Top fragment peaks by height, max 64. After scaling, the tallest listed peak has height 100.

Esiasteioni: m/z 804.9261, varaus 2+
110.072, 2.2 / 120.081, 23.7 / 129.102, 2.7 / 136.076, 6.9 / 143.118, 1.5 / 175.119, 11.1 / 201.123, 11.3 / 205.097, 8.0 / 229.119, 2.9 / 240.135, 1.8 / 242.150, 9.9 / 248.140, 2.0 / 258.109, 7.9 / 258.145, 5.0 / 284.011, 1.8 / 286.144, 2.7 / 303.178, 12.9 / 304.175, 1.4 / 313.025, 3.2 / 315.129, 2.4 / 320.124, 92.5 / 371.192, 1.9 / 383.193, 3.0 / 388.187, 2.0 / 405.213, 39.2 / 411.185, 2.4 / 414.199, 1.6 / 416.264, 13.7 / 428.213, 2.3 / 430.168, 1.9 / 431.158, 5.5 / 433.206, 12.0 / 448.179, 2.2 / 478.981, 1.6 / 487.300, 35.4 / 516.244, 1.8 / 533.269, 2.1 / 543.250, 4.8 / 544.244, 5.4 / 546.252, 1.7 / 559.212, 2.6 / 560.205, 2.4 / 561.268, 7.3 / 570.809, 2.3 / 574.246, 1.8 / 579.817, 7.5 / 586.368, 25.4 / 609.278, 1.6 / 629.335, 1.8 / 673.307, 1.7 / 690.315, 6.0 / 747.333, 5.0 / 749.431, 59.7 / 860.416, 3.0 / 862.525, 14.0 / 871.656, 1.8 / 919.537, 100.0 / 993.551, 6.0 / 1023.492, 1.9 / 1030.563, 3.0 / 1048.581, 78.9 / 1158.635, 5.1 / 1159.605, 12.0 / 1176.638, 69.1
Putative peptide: FGDIQEGIYVAIQR - 99%
Molecular formula: C73H113N19O22; Calculated monoisotopic mass: 1607.8308 Da; Error: +4.3 ppm; Bonds covered: 12 of 13; Species: Homo sapiens; Observed mass: 1607.838 Da; Order not fixed by the main ion series: F1-G2
Peaks accounted for: y1 at 175.119 | y2 at 303.178 | y3 at 416.264 | y4 at 487.300 | y5 at 586.368 | y6 at 749.431 | y8 at 919.537 | y9 at 1048.581 | y10 at 1176.638 | b2 at 205.097 | b3 at 320.124 | b4 at 433.206 | b5 at 561.268 | b6 at 690.315 | b7 at 747.333 | b8 at 860.416 | y9-H2O at 1030.563 | y10-H2O at 1158.635 | y10-NH3 at 1159.605 | y10-H2O++ at 579.817 | b5-NH3 at 544.244 | a4 at 405.213 | a5 at 533.269 | int. DI-CO at 201.123 | int. DI at 229.119 | int. IQ at 242.150 | int. QE at 258.109 | int. QEG at 315.129 | int. IQE at 371.192 | int. GDIQ at 414.199 | int. IQEG at 428.213 | immonium F at 120.081 | immonium Y at 136.076

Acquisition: Sample source (organism): Homo sapiens. These are HCD spectra.